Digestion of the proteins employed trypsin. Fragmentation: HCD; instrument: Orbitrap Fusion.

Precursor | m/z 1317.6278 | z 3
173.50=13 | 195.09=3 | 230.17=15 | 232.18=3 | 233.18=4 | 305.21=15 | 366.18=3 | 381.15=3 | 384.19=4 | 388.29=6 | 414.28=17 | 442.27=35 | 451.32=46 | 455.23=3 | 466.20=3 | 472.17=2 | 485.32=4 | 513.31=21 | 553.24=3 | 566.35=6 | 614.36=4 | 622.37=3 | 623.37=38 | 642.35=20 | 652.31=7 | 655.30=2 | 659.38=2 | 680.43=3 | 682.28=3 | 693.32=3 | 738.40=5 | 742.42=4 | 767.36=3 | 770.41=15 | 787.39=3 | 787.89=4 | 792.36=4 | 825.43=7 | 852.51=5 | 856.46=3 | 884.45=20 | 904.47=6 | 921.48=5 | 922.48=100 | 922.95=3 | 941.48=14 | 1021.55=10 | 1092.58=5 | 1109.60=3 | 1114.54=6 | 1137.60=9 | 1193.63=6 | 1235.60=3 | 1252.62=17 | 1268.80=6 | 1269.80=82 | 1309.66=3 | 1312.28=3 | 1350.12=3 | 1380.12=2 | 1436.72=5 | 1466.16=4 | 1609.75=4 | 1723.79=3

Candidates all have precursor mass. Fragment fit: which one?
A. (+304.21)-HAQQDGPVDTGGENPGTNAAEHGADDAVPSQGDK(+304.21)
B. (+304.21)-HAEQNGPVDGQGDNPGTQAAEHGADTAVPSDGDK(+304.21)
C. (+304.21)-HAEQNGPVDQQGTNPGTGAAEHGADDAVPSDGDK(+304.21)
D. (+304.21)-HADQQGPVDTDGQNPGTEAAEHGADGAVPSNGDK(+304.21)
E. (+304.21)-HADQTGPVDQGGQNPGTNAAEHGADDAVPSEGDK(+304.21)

Candidate B.

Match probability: 99%
Ions assigned:
451.32: y1
566.35: y2
623.37: y3
738.40: y4
825.43: y5
922.48: y6
1021.55: y7
1092.58: y8
1193.63: y9
1436.72: y12
787.39: y13++
922.95: y16++
1114.54: y20++
1350.12: y25++
442.27: b1
513.31: b2
642.35: b3
770.41: b4
884.45: b5
941.48: b6
1137.60: b8
1252.62: b9
1609.75: b13
1723.79: b14
904.47: y6-H2O
1235.60: b9-NH3
414.28: a1
485.32: a2
614.36: a3
742.42: a4
856.46: a5
1109.60: a8
195.09: HG internal
381.15: HGAD internal
384.19: PGTQ internal
455.23: PGTQA internal
472.17: PSDGD internal
305.21: tag ion
787.89: y13++ isotope